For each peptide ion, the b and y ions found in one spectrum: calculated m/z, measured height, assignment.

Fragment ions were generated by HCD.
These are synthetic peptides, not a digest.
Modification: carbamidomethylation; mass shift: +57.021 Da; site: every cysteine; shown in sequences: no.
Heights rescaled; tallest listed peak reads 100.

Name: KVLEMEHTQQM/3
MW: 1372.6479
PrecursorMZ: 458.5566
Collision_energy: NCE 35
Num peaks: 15
150.058 100 y1
228.171 24 b2
278.117 5 y2
341.255 17 b3
434.223 38 b7^2
470.297 19 b4
484.747 45 b8^2
548.776 52 b9^2
601.338 6 b5
612.806 8 b10^2
730.380 15 b6
773.325 5 y6
867.439 17 b7
968.487 11 b8
1096.546 4 b9

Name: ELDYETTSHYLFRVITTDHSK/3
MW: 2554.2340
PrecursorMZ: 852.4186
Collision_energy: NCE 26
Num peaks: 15
147.113 1 y1
234.145 1 y2
243.134 2 b2
358.161 1 b3
371.204 2 y3
688.326 1 y6
740.401 2 y12^2
852.447 100 y14^2
902.971 2 y15^2
953.495 5 y16^2
1018.016 3 y17^2
1093.026 1 b18^2
1099.547 2 y18^2
1157.061 3 y19^2
1161.556 1 b19^2

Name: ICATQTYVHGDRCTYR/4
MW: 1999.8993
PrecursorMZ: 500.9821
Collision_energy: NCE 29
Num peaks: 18
175.119 16 y1
274.122 18 b2
338.182 6 y2
355.495 9 y8^3
378.185 9 y5^2
464.209 22 y7^2
519.241 11 y12^3
532.738 40 y8^2
552.923 20 y13^3
576.602 25 y14^3
582.272 38 y9^2
629.946 42 y15^3
663.804 48 y10^2
714.328 100 y11^2
755.362 5 y5
778.357 52 y12^2
828.881 59 y13^2
864.400 14 y14^2

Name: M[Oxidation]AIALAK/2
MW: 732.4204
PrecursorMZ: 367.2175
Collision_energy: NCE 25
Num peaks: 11
147.113 48 y1
218.150 55 y2
219.080 28 b2
258.181 9 y5^2
331.234 28 y3
332.164 24 b3
402.271 100 y4
403.201 13 b4
515.355 76 y5
516.285 2 b5
586.392 43 y6

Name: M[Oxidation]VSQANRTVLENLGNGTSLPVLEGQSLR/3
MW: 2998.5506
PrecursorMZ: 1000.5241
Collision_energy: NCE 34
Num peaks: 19
175.119 28 y1
247.111 15 b2
288.203 6 y2
452.719 5 b8^2
499.785 6 y9^2
560.315 36 y5
689.358 15 y6
802.442 24 y7
901.510 7 y8
998.563 100 y9
1001.505 52 b19^2
1003.499 15 b9
1111.647 11 y10
1116.583 10 b10
1198.679 19 y11
1299.727 12 y12
1356.748 16 y13
1472.753 9 b13
1529.774 13 b14

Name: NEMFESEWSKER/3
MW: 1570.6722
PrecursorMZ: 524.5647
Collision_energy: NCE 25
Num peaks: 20
175.119 3 y1
244.093 27 b2
260.148 1 y4^2
304.162 1 y2
353.188 3 y5^2
375.133 8 b3
417.709 1 y6^2
432.257 1 y3
461.225 16 y7^2
519.289 6 y4
522.202 1 b4
525.746 25 y8^2
599.280 78 y9^2
664.801 100 y10^2
705.368 5 y5
729.322 10 y11^2
834.410 1 y6
921.442 5 y7
1050.485 3 y8
1197.553 1 y9

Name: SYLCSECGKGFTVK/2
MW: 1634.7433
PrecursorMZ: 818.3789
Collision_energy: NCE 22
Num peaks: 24
147.113 22 y1
246.181 15 y2
251.103 36 b2
347.229 12 y3
364.187 15 b3
494.297 5 y4
524.217 8 b4
551.319 27 y5
636.789 52 y11^2
693.331 100 y12^2
736.435 12 y7
740.292 8 b6
745.326 4 b13^2
774.863 8 y13^2
896.466 21 y8
900.323 6 b7
1025.508 11 y9
1085.439 9 b9
1112.541 36 y10
1272.571 35 y11
1289.529 9 b11
1385.655 8 y12
1390.577 12 b12
1489.645 16 b13

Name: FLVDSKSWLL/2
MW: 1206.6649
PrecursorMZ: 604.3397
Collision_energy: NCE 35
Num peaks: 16
132.102 24 y1
245.186 14 y2
261.160 100 b2
360.228 4 b3
475.255 4 b4
482.250 2 b8^2
562.287 4 b5
646.392 6 y5
690.382 7 b6
733.424 14 y6
777.414 9 b7
848.451 19 y7
947.520 24 y8
963.493 6 b8
1060.604 2 y9
1076.578 1 b9

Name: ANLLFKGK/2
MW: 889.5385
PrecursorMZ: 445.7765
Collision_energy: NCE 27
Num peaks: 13
147.113 13 y1
186.087 76 b2
204.134 22 y2
299.171 52 b3
332.229 12 y3
353.237 10 y6^2
410.258 11 y7^2
412.255 5 b4
479.298 100 y4
592.382 63 y5
705.466 44 y6
744.440 2 b7
819.509 5 y7